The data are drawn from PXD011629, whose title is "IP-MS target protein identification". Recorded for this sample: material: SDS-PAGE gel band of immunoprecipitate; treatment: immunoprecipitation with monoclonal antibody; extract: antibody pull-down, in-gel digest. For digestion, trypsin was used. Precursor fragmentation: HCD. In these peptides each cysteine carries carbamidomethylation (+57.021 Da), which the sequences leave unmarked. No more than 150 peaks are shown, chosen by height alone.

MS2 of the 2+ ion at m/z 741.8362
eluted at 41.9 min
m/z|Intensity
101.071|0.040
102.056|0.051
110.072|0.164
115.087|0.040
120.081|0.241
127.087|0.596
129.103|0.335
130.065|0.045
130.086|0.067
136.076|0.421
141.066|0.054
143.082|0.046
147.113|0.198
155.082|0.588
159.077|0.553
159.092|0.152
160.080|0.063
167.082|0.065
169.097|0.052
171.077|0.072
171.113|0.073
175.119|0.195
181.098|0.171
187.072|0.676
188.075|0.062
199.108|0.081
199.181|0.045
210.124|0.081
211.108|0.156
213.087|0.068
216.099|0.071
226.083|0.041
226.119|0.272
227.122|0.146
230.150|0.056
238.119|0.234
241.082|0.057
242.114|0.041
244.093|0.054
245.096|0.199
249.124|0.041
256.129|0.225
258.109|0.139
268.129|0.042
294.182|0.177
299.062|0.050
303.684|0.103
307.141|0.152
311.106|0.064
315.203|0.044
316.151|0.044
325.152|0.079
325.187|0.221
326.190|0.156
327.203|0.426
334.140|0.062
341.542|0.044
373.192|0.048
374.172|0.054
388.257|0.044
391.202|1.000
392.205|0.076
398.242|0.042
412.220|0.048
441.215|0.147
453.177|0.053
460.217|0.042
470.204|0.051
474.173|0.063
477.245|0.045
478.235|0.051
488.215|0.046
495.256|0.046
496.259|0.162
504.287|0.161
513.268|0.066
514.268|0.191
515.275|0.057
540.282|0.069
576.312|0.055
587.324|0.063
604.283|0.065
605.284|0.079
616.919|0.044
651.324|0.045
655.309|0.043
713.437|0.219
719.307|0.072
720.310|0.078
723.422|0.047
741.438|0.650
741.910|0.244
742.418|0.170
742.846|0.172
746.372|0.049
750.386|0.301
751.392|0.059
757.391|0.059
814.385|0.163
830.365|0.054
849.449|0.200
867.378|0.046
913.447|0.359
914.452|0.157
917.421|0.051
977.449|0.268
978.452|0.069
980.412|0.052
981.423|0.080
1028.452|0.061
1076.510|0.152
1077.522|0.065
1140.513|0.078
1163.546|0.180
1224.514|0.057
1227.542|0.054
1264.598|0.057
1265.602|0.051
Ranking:
  GPTSYYYM(+15.99)LPM(+15.99)K (0.99)
Mods: oxidation on M8 and oxidation on M11
Formula: C68H99N13O20S2
Monoisotopic mass: 1481.6571 Da
Share of listed intensity explained: 42%
Bond coverage: 9 of 11
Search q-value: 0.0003
Annotated peaks: 127.09 a(2) | 129.10 y(1)-H2O | 130.09 y(1)-NH3 | 136.08 imm. Y | 147.11 y(1) | 155.08 b(2) | 230.15 y(2)-CH4SO | 238.12 b(3)-H2O | 256.13 b(3) | 325.15 b(4)-H2O | 327.20 y(3)-CH4SO | 373.19 y(3)-H2O | 374.17 y(3)-NH3 | 391.20 y(3) | 392.21 y(3) 13C | 474.17 int YYM(+15.99) | 488.22 b(5)-H2O | 504.29 y(4) | 587.32 y(5)-CH4SO | 651.32 y(5) | 750.39 y(6)-CH4SO | 751.39 y(6)-CH4SO 13C | 814.39 y(6) | 913.45 y(7)-CH4SO | 914.45 y(7)-CH4SO 13C | 977.45 y(7) | 978.45 y(7) 13C | 1076.51 y(8)-CH4SO | 1077.52 y(8)-CH4SO 13C | 1140.51 y(8) | 1163.55 y(9)-CH4SO | 1227.54 y(9) | 1264.60 y(10)-CH4SO | 1265.60 y(10)-CH4SO 13C